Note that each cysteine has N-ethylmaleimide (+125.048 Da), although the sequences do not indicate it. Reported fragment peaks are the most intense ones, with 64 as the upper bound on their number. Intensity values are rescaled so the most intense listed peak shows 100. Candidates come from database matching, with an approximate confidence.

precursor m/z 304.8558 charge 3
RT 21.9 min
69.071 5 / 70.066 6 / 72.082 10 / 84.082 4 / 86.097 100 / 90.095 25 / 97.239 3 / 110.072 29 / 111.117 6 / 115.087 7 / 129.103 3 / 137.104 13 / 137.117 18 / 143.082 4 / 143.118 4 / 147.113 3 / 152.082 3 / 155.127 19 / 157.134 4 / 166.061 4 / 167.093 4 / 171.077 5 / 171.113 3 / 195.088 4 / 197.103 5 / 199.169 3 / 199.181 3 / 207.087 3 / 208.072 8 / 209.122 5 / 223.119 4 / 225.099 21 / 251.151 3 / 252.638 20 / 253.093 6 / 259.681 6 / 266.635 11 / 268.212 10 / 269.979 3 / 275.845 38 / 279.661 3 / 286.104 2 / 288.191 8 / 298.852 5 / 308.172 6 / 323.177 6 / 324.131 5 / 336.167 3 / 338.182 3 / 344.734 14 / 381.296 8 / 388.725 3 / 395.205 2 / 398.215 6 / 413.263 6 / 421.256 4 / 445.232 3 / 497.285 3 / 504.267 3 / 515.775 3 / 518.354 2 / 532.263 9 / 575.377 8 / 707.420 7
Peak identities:
y1: 155.127
y2: 268.212
y3: 381.296
y4: 518.354
y4^2: 259.681
y5: 575.377
y5^2: 288.191
y6^2: 344.734
y7^2: 413.263
y7^3: 275.845
b2: 225.099
b3: 338.182
b4: 395.205
b5: 532.263
b5^2: 266.635
b6^2: 323.177
y1-H2O: 137.117
b2-H2O: 207.087
a2: 197.103
a5: 504.267
p-H2O^3: 298.852
internal LG-CO: 143.118
internal GH-CO: 167.093
internal LG: 171.113
internal GH: 195.088
internal HL: 251.151
internal HLG: 308.172
internal LGHL: 421.256
internal HLGH: 445.232
Imm-L/I: 86.097
Imm-H: 110.072
First choice: SHLGHLLK(+8) (firm)
PTMs: a heavy SILAC label on K8 | Theoretical neutral mass: 911.5432 Da | Backbone bonds with an ion: 7 of 7 | Organism: Drosophila melanogaster | Measured neutral mass: 911.546 Da | Order taken from the database: none

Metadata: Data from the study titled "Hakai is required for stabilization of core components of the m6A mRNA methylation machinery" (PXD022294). organism=Drosophila melanogaster. Conditions of this sample: strain: S2R+; material: cells; silac mix: Hakai knockdown (heavy) vs lacZ control knockdown (light), forward. The enzyme used for digestion was trypsin. The measurements used Q Exactive Plus as the mass spectrometer and HCD for fragmentation.